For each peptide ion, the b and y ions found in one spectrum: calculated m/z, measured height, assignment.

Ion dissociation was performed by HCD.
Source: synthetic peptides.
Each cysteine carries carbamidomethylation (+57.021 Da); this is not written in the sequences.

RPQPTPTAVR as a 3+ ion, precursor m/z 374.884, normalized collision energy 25
175.119; 5 [y1] | 191.614; 4 [b3 2+] | 240.140; 6 [b4 2+] | 254.161; 42 [b2] | 272.166; 18 [y5 2+] | 274.187; 2 [y2] | 290.664; 15 [b5 2+] | 345.224; 8 [y3] | 382.220; 52 [b3] | 446.272; 14 [y4]
543.325; 100 [y5] | 580.320; 11 [b5] | 644.373; 2 [y6]

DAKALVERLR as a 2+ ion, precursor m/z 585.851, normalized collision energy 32
175.119; 25 [y1] | 187.071; 2 [b2] | 288.203; 5 [y2] | 315.166; 4 [b3] | 386.203; 15 [b4] | 393.253; 2 [y6 2+] | 428.772; 6 [y7 2+] | 444.304; 11 [y3] | 492.819; 14 [y8 2+] | 499.287; 6 [b5]
528.338; 100 [y9 2+] | 573.347; 5 [y4] | 598.356; 3 [b6] | 672.415; 7 [y5] | 727.398; 2 [b7] | 785.499; 7 [y6] | 856.536; 9 [y7] | 883.500; 3 [b8] | 996.584; 5 [b9]

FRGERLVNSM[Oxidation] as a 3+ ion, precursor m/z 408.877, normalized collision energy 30
166.053; 21 [y1] | 253.085; 9 [y2] | 304.177; 1 [b2] | 323.675; 14 [b5 2+] | 361.198; 1 [b3] | 380.217; 15 [b6 2+] | 429.751; 25 [b7 2+] | 486.772; 100 [b8 2+] | 530.288; 29 [b9 2+]

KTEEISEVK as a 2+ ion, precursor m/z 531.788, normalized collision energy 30
147.113; 62 [y1] | 230.150; 24 [b2] | 246.181; 82 [y2] | 359.193; 9 [b3] | 375.224; 9 [y3] | 462.256; 24 [y4] | 488.235; 6 [b4] | 575.340; 18 [y5] | 601.319; 12 [b5] | 688.351; 6 [b6]
704.383; 26 [y6] | 817.394; 44 [b7] | 833.425; 85 [y7] | 916.462; 35 [b8] | 934.473; 100 [y8]

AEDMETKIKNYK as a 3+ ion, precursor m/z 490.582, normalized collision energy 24
147.113; 2 [y1] | 201.087; 18 [b2] | 316.114; 3 [b3] | 424.219; 2 [y3] | 447.774; 4 [y7 2+] | 512.295; 4 [y8 2+] | 552.314; 1 [y4] | 577.816; 10 [y9 2+] | 635.329; 100 [y10 2+] | 665.398; 2 [y5]
699.850; 26 [y11 2+] | 894.541; 1 [y7]

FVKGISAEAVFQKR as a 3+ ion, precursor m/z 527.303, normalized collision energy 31
175.119; 10 [y1] | 247.144; 12 [b2] | 289.674; 16 [y4 2+] | 303.214; 6 [y2] | 339.208; 14 [y5 2+] | 352.211; 2 [b7 2+] | 374.727; 18 [y6 2+] | 416.732; 10 [b8 2+] | 431.272; 17 [y3] | 439.248; 8 [y7 2+]
452.250; 7 [b9 2+] | 474.767; 5 [y8 2+] | 518.283; 15 [y9 2+] | 545.345; 4 [b5] | 574.825; 5 [y10 2+] | 575.319; 4 [b11 2+] | 578.341; 63 [y4] | 603.336; 46 [y11 2+] | 632.377; 3 [b6] | 667.383; 100 [y12 2+]
677.409; 23 [y5] | 703.414; 8 [b7] | 716.917; 6 [y13 2+] | 748.446; 20 [y6] | 832.456; 10 [b8] | 877.489; 6 [y7] | 903.493; 12 [b9] | 948.526; 3 [y8] | 1002.562; 2 [b10] | 1035.558; 5 [y9]
1205.664; 1 [y11]

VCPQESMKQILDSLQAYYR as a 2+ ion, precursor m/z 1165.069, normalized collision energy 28
260.106; 9 [b2] | 900.457; 36 [y7] | 1015.484; 18 [y8] | 1035.520; 100 [y17 2+] | 1088.486; 9 [b9] | 1115.535; 9 [y18 2+] | 1128.568; 18 [y9] | 1241.652; 9 [y10] | 1369.711; 18 [y11]

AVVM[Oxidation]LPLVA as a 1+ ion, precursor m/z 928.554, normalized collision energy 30
171.113; 9 [b2] | 189.123; 7 [y2] | 270.181; 33 [b3] | 399.260; 57 [y4] | 417.217; 100 [b4] | 512.344; 13 [y5] | 530.301; 42 [b5] | 627.353; 16 [b6] | 740.438; 17 [b7] | 839.506; 8 [b8]

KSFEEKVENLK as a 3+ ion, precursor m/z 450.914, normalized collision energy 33
147.113; 66 [y1] | 216.134; 7 [b2] | 260.197; 24 [y2] | 301.679; 5 [y5 2+] | 363.203; 5 [b3] | 365.727; 10 [y6 2+] | 374.240; 37 [y3] | 424.729; 5 [b7 2+] | 430.248; 7 [y7 2+] | 492.245; 7 [b4]
494.769; 10 [y8 2+] | 503.282; 88 [y4] | 568.303; 34 [y9 2+] | 602.351; 100 [y5] | 602.814; 12 [b10 2+] | 611.819; 76 [y10 2+] | 621.288; 20 [b5] | 730.446; 34 [y6] | 749.383; 7 [b6] | 859.488; 34 [y7]
988.531; 39 [y8]